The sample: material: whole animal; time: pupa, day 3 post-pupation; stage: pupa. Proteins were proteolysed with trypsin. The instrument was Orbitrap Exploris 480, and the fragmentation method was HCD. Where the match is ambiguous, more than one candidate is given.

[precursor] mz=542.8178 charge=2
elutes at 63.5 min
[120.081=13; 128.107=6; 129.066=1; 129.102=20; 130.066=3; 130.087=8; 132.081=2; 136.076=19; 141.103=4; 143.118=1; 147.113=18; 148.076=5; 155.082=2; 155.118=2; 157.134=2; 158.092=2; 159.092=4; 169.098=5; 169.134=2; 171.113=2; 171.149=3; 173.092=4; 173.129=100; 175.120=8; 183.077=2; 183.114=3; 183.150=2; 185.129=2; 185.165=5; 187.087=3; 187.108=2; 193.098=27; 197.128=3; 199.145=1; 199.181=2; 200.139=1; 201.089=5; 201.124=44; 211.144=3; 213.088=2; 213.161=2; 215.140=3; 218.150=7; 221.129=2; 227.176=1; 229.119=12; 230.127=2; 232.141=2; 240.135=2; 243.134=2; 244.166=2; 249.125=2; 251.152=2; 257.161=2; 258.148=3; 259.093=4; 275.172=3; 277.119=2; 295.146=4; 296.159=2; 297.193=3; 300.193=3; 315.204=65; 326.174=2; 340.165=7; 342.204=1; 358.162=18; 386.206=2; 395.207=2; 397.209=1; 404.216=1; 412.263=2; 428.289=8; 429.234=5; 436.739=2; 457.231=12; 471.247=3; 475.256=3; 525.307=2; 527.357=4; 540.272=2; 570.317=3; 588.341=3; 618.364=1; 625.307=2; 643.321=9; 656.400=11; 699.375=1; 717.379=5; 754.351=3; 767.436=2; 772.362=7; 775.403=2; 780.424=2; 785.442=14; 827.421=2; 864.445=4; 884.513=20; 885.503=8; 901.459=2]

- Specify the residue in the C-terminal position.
  The residue is lysine (K).

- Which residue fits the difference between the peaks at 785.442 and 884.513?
  It works out to 99.071, which fits valine (V) (residue mass 99.068).

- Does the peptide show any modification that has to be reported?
  The answer is no.

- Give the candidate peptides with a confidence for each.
  TVVEEVIPAK
Posterior probability: 0.99

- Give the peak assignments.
  y1+ (147.113); y2+ (218.150); y3+ (315.204); y4+ (428.289); y5+ (527.357); y6+ (656.400); y7+ (785.442); y8+ (884.513); b2+ (201.124); b3+ (300.193); b4+ (429.234); y1-H2O+ (129.102); y1-NH3+ (130.087); y2-H2O+ (200.139); y3-H2O+ (297.193); y7-H2O+ (767.436); b2-H2O+ (183.114); b5-H2O+ (540.272); a2+ (173.129); internal PA-CO (141.103); internal PA (169.098); internal VV-CO (171.149); internal IP-CO (183.150); internal VI-CO (185.165); internal VV (199.145); internal IP (211.144); internal VI (213.161); internal VE (229.119); internal EE (259.093); internal EVI (342.204); internal VEE (358.162); internal VVEE (457.231); internal EEVI (471.247)

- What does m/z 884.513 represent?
  m/z 884.513 is assigned as y8+, that is, the last 8 residues (VEEVIPAK), charge 1+.

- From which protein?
  FHA domain-containing protein (A0A8R2M7Q2), residues 1616 to 1625 (other genes whose proteins hold it: 1).

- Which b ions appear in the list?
  b2, b3 and b4.

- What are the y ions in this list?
  y1, y2, y3, y4, y5, y6, y7 and y8.